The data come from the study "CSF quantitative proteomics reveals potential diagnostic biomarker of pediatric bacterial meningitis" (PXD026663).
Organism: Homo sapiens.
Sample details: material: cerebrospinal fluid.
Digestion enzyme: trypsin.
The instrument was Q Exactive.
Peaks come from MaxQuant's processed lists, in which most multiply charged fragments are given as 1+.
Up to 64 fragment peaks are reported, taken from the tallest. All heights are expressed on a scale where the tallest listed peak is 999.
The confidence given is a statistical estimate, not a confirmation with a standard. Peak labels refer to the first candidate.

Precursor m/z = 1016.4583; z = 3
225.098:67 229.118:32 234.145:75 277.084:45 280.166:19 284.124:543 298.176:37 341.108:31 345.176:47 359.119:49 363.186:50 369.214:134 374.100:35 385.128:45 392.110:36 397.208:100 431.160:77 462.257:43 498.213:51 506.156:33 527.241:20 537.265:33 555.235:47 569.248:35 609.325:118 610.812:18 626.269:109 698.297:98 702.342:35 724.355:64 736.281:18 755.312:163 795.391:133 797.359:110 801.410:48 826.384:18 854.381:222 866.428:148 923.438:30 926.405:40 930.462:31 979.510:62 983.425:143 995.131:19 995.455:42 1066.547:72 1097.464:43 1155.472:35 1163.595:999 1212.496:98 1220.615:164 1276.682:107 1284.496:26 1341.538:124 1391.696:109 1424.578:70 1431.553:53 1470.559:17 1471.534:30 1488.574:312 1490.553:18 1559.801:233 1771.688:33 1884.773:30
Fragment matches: 225.098 = b2+, 229.118 = int VE, 234.145 = y2+, 277.084 = int EM[Oxidation], 280.166 = int LPS-H2O, 284.124 = int PAD, 298.176 = int LPS, 341.108 = int END-H2O, 345.176 = y3-H2O+, 359.119 = int END, 363.186 = y3+, 369.214 = int PSLA, 374.100 = int DEM[Oxidation]-H2O, 385.128 = b3+, 392.110 = int DEM[Oxidation], 397.208 = int PADL, 431.160 = int M[Oxidation]PAD, 462.257 = y4+, 498.213 = b4+, 506.156 = int NDEM[Oxidation], 569.248 = b5+, 609.325 = y5+, 724.355 = y6+, 736.281 = b12-NH3++, 755.312 = b6+, 795.391 = y7+, 826.384 = a7+, 854.381 = b7+, 866.428 = y8+, 979.510 = y9+, 983.425 = b8+, 995.131 = precursor-CH4SO+++, 1066.547 = y10+, 1097.464 = b9+, 1163.595 = y11+, 1212.496 = b10+, 1276.682 = y12+, 1341.538 = b11+, 1391.696 = y13+, 1424.578 = b12-CH4SO+, 1470.559 = b12-H2O+, 1471.534 = b12-NH3+, 1488.574 = b12+, 1559.801 = y15+, 1771.688 = b15+, 1884.773 = b16+
Likeliest peptide: SHC[Carbamidomethyl]IAE[Carbamidomethyl]VENDEM[Oxidation]PADLPSLAADFVESK
How sure: 50%
Other candidates: SHC[Carbamidomethyl]IAEVE[Carbamidomethyl]NDEM[Oxidation]PADLPSLAADFVESK, probability 15%; none of these, probability 35%
The doubt is over which residue is modified.
Observed mass: 3046.353 Da